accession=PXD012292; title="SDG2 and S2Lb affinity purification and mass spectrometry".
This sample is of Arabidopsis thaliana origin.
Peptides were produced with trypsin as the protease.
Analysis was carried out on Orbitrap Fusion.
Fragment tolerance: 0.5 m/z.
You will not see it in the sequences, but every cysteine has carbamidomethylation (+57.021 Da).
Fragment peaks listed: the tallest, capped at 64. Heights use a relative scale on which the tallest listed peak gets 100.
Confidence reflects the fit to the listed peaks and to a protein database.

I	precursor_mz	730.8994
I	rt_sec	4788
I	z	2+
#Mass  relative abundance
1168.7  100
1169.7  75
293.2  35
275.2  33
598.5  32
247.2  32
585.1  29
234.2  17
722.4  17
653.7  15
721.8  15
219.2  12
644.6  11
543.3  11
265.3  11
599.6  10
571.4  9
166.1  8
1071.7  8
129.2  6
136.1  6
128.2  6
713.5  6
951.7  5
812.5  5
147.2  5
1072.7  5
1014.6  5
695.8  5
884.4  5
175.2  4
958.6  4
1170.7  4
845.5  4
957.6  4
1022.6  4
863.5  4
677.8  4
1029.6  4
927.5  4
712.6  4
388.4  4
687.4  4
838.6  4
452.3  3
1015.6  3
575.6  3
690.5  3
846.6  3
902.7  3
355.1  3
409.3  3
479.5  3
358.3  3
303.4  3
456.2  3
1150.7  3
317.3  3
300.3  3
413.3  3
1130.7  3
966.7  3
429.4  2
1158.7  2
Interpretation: [+42.0106]-LHPGGPFDPLGLAK
ID confidence: 0.80
Identified fragments:
147.2,y1
388.4,y4
598.5,y6
713.5,y7
957.6,y9
479.5,y9^2
1014.6,y10
1071.7,y11
1168.7,y12
585.1,y12^2
653.7,y13^2
293.2,b2
863.5,b8
1130.7,b11
129.2,y1-H2O
1150.7,y12-H2O
644.6,y13-H2O^2
275.2,b2-H2O
429.4,b4-H2O
845.5,b8-H2O
128.2,a1
265.3,a2
721.8,prec-H2O^2
599.6,y6 M+1
1015.6,y10 M+1
1072.7,y11 M+1
1169.7,y12 M+1